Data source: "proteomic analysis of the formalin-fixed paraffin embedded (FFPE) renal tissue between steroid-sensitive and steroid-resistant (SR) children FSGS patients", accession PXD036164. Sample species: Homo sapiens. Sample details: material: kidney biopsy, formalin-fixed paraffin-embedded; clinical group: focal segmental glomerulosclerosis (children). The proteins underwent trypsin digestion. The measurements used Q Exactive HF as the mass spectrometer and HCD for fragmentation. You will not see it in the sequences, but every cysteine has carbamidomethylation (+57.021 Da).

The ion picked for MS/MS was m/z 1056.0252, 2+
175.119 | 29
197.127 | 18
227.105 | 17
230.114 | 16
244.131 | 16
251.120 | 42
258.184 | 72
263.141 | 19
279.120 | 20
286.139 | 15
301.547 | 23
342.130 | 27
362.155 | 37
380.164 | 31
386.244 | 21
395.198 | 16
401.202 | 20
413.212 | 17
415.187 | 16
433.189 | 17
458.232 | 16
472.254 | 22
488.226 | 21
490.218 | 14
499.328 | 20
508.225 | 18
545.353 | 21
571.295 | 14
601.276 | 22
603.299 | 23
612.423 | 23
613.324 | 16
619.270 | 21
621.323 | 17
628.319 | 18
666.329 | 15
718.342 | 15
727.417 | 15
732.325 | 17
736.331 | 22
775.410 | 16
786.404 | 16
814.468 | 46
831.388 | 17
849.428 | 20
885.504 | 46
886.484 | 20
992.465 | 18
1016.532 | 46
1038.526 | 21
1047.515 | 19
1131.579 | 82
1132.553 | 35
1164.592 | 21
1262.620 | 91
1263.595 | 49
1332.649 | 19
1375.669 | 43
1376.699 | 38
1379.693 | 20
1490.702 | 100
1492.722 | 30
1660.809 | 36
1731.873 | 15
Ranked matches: none found
Observed mass: 2110.036 Da